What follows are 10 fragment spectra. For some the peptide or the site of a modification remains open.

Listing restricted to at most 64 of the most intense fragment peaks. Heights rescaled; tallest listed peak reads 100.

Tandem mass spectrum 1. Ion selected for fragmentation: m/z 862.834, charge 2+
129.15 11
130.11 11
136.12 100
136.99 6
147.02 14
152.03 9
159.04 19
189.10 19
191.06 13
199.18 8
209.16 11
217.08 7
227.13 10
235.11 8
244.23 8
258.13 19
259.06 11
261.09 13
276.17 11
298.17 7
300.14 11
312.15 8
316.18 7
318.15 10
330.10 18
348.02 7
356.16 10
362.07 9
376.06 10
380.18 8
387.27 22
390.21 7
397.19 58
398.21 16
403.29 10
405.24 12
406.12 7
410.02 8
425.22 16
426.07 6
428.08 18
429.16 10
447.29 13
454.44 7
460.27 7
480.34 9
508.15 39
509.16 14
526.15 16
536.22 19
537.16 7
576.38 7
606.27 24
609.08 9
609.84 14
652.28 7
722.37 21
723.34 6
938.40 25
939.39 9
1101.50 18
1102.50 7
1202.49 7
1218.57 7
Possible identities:
  [Gln->pyro-Glu]-QPS[Phospho]FTYSEWMEEK, probability 0.98
Fragment ions: y1 147.02, y2 276.17, y3 405.24, y4 536.22, y5 722.37, y7 938.40, y8 1101.50, y9 1202.49, b2 209.16, b3 376.06, y1-H2O 129.15, y2-H2O 258.13, y3-H2O 387.27, b2-H2O 191.06, b4-H3PO4 425.22, b5-H3PO4 526.15, b5-H2O 606.27, a3 348.02, immonium Y 136.12, immonium W 159.04, b4-H3PO4 M+1 426.07, y4 M+1 537.16, y5 M+1 723.34, y7 M+1 939.39, y8 M+1 1102.50

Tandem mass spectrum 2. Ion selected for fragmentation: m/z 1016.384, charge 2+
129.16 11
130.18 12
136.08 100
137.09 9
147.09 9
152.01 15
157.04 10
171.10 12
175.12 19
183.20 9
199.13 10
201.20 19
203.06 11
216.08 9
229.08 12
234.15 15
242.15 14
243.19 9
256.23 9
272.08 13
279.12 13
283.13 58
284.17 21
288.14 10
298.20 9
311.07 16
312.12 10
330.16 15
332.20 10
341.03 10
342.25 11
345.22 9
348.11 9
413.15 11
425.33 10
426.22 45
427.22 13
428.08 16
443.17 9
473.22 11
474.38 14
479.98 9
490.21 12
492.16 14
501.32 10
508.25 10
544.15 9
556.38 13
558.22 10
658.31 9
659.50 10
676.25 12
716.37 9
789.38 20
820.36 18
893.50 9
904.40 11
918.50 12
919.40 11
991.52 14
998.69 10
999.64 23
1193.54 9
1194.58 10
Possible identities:
  FYDLSDSDSDLS[Phospho]DEESK, probability 0.85
  FYDLSDSDSDLSDEES[Phospho]K, probability 0.10
Positional isomers that this scan does not fully resolve.
Fragment ions under the best match: y1 147.09, y2 234.15, y4 492.16, b2 311.07, b3 426.22, y1-H2O 129.16, y2-H2O 216.08, y3-H2O 345.22, y6-H3PO4 676.25, y7-H3PO4 789.38, y8-H3PO4 904.40, y9-H3PO4 991.52, y11-H3PO4 1193.54, a2 283.13, immonium Y 136.08, b3 M+1 427.22

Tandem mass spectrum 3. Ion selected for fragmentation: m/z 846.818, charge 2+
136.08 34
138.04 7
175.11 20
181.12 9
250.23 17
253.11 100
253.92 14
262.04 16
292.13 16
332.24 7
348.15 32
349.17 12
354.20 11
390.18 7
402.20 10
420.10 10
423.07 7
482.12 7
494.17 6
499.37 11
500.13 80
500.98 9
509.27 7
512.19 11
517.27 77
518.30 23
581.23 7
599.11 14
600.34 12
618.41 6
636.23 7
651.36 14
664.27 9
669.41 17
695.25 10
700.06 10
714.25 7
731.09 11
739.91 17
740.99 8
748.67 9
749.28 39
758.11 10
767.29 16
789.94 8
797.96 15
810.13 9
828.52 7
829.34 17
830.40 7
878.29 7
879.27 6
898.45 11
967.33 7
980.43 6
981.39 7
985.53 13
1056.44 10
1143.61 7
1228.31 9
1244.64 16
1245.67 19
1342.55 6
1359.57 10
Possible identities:
  HDTSASTQS[Phospho]T[Phospho]PASSR, probability 0.90
Fragment ions: y1 175.11, y2 262.04, y3 349.17, y4 420.10, y5 517.27, b2 253.11, b3 354.20, b5 512.19, b6 599.11, b8 828.52, y3-NH3 332.24, y4-H2O 402.20, y7-H3PO4 767.29, y13-H3PO4 1342.55, b4-H2O 423.07, b5-H2O 494.17, b6-H2O 581.23, a9 967.33, precursor-H3PO4++ 797.96, y5 M+1 518.30

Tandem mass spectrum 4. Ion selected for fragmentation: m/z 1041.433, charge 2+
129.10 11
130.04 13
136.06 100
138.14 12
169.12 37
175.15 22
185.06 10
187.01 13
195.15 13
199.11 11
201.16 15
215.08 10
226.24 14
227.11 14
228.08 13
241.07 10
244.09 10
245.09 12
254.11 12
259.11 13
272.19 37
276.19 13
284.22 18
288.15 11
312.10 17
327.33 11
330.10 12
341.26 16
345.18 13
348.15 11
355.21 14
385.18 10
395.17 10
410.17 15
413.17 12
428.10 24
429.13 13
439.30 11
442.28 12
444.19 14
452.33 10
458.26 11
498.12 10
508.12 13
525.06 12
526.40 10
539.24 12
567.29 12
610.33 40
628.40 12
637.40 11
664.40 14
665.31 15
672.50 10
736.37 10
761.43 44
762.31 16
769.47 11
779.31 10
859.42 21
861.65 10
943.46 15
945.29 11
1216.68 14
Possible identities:
  GS[Phospho]PVSEIGWETPPPES[Phospho]PR, probability 0.35
  GSPVS[Phospho]EIGWETPPPES[Phospho]PR, probability 0.35
  GSPVSEIGWET[Phospho]PPPES[Phospho]PR, probability 0.20
Positional isomers that this scan does not fully resolve.
Fragment ions under the best match: y1 175.15, y2 272.19, y3 439.30, y5 665.31, y6 762.31, y7 859.42, b5 508.12, y2-H2O 254.11, y3-H3PO4 341.26, y5-H3PO4 567.29, y6-H3PO4 664.40, y7-H3PO4 761.43, y8-NH3 943.46, b5-H3PO4 410.17, b6-H3PO4 539.24, a8 779.31

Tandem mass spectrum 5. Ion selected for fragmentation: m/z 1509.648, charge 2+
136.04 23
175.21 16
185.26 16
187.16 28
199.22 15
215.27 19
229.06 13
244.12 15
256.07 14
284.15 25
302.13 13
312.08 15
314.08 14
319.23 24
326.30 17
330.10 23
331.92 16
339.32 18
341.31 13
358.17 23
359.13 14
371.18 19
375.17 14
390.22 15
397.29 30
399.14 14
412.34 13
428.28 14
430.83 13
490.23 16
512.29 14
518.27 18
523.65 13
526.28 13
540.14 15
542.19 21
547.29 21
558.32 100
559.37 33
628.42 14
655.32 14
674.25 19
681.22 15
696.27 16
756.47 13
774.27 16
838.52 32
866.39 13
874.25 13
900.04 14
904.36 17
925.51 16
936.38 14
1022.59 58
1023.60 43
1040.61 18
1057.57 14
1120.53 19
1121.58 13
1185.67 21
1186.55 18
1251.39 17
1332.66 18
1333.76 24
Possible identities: no peptide assigned

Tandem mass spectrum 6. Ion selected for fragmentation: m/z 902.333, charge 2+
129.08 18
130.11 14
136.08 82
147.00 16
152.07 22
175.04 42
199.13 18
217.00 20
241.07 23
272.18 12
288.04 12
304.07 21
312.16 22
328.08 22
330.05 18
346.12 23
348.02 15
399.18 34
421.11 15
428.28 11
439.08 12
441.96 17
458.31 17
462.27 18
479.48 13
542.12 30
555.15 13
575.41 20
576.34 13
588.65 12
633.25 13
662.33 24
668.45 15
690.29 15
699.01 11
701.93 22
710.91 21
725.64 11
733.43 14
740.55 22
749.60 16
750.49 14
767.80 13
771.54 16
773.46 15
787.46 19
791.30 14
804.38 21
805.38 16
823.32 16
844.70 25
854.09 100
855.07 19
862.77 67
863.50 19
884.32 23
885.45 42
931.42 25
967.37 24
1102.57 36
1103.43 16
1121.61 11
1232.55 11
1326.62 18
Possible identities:
  EESEEGNS[Phospho]AESAAEER, probability 0.90
  EES[Phospho]EEGNSAESAAEER, probability 0.10
Positional isomers that this scan does not fully resolve.
Fragment ions under the best match: y1 175.04, y2 304.07, y5 575.41, y6 662.33, y7 791.30, y8 862.77, b3 346.12, y9-H3PO4 931.42, y11-H3PO4 1102.57, b2-H2O 241.07, b3-H2O 328.08, a6 633.25, y14++ or y7-H2O 773.46, y11-H3PO4 M+1 1103.43

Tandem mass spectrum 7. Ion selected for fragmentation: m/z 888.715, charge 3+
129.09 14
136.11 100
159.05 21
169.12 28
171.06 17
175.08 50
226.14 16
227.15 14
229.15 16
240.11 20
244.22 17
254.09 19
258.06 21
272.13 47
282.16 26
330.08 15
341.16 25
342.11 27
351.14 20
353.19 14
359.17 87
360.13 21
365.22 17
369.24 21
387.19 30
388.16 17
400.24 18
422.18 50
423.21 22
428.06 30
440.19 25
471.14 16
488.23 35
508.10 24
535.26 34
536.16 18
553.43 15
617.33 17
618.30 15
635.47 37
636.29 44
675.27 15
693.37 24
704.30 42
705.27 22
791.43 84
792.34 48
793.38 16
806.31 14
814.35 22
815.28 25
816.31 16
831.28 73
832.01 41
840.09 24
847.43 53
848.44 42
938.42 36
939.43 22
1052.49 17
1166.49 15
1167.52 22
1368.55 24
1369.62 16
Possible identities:
  SS[Phospho]DPALTGLSTSVSDNNFSSEEPSR, probability 0.20
  SSDPALTGLS[Phospho]TSVSDNNFSSEEPSR, probability 0.15
  SSDPALTGLSTS[Phospho]VSDNNFSSEEPSR, probability 0.15
  S[Phospho]SDPALTGLSTSVSDNNFSSEEPSR, probability 0.15
  something unlisted, probability 0.35
Positional isomers that this scan does not fully resolve.
Fragment ions under the best match: y1 175.08, y3 359.17, y4 488.23, y5 617.33, y6 704.30, y7 791.43, y8 938.42, y9 1052.49, y10 1166.49, y12 1368.55, y3-H2O 341.16, b3-H3PO4 272.13, b5-H3PO4 440.19, y3-NH3 or a3 342.11, y3 M+1 360.13, y6 M+1 705.27, y7 M+1 792.34, y8 M+1 939.43, y12 M+1 1369.62

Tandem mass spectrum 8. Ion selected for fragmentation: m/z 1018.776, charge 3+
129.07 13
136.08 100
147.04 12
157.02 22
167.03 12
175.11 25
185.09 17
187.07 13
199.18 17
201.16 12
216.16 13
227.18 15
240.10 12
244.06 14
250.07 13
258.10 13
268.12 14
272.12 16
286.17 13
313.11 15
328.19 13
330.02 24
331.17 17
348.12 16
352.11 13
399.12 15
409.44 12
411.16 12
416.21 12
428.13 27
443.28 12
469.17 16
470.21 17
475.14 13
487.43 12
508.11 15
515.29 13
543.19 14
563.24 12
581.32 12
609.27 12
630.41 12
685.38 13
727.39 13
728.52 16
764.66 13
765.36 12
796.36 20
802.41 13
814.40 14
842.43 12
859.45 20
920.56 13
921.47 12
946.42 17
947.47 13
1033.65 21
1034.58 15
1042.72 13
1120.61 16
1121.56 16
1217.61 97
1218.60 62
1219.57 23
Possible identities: no reliable match

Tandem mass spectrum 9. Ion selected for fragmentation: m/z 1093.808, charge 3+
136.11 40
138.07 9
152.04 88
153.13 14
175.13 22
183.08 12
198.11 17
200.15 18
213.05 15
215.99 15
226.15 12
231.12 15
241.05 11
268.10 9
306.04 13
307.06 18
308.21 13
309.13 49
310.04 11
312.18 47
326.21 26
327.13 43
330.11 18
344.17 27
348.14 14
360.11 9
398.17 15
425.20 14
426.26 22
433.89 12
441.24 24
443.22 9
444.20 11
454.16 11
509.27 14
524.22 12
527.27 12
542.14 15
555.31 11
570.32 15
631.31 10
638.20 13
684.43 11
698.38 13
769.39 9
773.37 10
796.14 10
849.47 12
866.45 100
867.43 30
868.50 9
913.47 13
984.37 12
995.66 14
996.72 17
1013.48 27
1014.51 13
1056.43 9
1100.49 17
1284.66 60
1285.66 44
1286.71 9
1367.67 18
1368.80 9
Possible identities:
  QSQVTEEEAAAAQTEGPST[Phospho]PSSFPAQEEHR, probability 0.90
Fragment ions: y1 175.13, y2 312.18, y3 441.24, y4 570.32, y5 698.38, y6 769.39, y7 866.45, y7++ 433.89, y8 1013.48, y9 1100.49, y11 1284.66, b2 215.99, b3 344.17, b4 443.22, y12-H3PO4 1367.67, y12-H3PO4++ 684.43, b2-H2O 198.11, b3-H2O 326.21, b3-NH3 327.13, b4-H2O 425.20, b5-NH3 527.27, b10-NH3 1056.43, y7 M+1 867.43, y8 M+1 1014.51, y11 M+1 1285.66

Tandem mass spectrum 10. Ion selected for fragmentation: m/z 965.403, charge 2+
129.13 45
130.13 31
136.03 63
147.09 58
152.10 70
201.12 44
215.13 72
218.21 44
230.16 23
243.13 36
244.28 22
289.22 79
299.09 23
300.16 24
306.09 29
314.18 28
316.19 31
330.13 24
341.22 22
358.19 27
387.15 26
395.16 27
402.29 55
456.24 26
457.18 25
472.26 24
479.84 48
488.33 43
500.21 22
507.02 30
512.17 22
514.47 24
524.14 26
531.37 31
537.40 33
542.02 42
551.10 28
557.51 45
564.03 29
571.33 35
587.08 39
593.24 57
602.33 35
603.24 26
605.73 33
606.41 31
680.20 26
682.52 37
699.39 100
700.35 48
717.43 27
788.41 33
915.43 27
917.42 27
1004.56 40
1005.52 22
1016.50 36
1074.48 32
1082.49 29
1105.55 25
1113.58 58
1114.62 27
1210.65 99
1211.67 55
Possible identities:
  LEDNDS[Phospho]ATSEADAEIAAK, probability 0.90
  LEDNDSAT[Phospho]SEADAEIAAK, probability 0.05
Positional isomers that this scan does not fully resolve.
Fragment ions under the best match: y1 147.09, y2 218.21, y3 289.22, y4 402.29, y5 531.37, y6 602.33, y7 717.43, y8 788.41, y9 917.42, y10 1004.56, y11 1105.55, b2 243.13, b3 358.19, b4 472.26, y1-H2O 129.13, b9-H3PO4 915.43, a2 215.13, a3 330.13, y10 M+1 1005.52

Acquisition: The sample was obtained from Mus musculus. Recorded on Orbitrap Fusion Lumos. MS2 resolution: low (0.5 m/z tolerance).